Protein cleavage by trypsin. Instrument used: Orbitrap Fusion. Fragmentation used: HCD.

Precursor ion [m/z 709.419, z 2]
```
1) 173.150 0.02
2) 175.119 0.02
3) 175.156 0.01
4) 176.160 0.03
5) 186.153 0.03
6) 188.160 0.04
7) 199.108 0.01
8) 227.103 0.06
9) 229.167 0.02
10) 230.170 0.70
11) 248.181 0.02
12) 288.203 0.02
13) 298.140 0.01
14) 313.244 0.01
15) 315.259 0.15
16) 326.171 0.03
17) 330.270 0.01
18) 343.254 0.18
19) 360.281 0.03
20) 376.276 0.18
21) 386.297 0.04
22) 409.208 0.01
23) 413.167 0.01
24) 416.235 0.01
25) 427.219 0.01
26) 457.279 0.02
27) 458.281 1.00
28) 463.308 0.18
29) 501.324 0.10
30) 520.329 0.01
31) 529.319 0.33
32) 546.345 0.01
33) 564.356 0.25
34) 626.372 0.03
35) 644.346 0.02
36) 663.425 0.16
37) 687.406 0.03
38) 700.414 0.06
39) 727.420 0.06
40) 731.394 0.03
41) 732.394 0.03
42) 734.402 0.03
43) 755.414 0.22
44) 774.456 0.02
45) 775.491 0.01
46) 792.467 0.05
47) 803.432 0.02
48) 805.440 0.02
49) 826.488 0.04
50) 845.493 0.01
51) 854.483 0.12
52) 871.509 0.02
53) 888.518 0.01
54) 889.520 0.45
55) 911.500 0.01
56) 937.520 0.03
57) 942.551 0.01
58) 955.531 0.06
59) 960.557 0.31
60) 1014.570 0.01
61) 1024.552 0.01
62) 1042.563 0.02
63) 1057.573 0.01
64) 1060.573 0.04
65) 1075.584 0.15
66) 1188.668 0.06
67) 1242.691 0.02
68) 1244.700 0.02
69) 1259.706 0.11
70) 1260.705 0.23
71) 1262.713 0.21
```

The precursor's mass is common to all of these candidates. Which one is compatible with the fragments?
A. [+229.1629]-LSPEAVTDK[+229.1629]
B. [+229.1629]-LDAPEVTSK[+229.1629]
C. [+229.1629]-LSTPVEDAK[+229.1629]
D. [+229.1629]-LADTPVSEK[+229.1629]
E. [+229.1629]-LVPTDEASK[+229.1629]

B fits best. How many b and y ions does each candidate match? 6 for A, 16 for B, 4 for C, 8 for D and 6 for E.

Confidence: very strong, 99%
Fragment ions:
ion	m/z
b(2)	458.281
tag ion	230.170
y(6)	889.520
b(3)	529.319
y(7)	960.557
y(3)	564.356
b(5)	755.414
y(2)	463.308
y(1)	376.276
b(1)	343.254
y(4)	663.425
a(1)	315.259
y(8)	1075.584
b(6)	854.483
a(3)	501.324
b(7)	955.531
precursor-H2O 2+	700.414
int PE	227.103
a(5)	727.420
y(5)	792.467
a(6)	826.488
b(4)	626.372
int PEV	326.171
b(7)-H2O	937.520
b(8)	1042.563
y(6)-H2O	871.509
y(5)-H2O	774.456
b(8)-H2O	1024.552
y(7)-H2O	942.551
int PEVT	427.219
y(8)-H2O	1057.573
int APE	298.140
int PE-CO	199.108
int DAPE	413.167
y(3)-H2O	546.345
a(8)	1014.570